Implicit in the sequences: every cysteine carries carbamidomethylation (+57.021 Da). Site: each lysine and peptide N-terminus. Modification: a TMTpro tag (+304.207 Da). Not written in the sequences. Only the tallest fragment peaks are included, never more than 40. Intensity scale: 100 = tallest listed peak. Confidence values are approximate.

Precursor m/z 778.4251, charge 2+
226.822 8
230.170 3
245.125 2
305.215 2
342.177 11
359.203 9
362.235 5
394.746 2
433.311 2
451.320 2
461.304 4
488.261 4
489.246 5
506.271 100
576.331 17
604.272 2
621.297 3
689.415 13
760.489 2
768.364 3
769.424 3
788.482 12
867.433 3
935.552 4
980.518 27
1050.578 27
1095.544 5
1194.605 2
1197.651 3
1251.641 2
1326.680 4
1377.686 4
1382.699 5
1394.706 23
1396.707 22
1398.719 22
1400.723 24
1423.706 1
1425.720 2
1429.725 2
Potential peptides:
1. GVDLVFDFPSR | almost certain
Monoisotopic mass: 1554.8367 Da | Matched intensity: 68% | Backbone bonds with an ion: 8 of 10 | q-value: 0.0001 | From protein: Gamma-glutamylcyclotransferase (Bd1350, Q6MNB0) | Protein positions: 59-69
Peak identities:
- y2-NH3, 245.125
- intact tag, 305.215
- y3-NH3, 342.177
- y3, 359.203
- b1, 362.235
- a2, 433.311
- b2, 461.304
- y4-H2O, 488.261
- y4-NH3, 489.246
- y4, 506.271
- b3, 576.331
- y5-NH3, 604.272
- y5, 621.297
- b4, 689.415
- a5, 760.489
- y6, 768.364
- prec-H2O++, 769.424
- b5, 788.482
- y7, 867.433
- b6, 935.552
- y8, 980.518
- b7, 1050.578
- y9, 1095.544
- y10, 1194.605
- b8, 1197.651

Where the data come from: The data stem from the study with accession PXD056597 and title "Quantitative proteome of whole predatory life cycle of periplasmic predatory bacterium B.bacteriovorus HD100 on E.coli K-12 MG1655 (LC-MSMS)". Species: Bdellovibrio bacteriovorus HD100. Experimental condition: strain: HD100 and K-12 MG1655; material: cell pellet; genotype: wild type; medium: Ca/HEPES buffer. Cleavage enzyme: trypsin. Acquisition instrument: Orbitrap Fusion Lumos.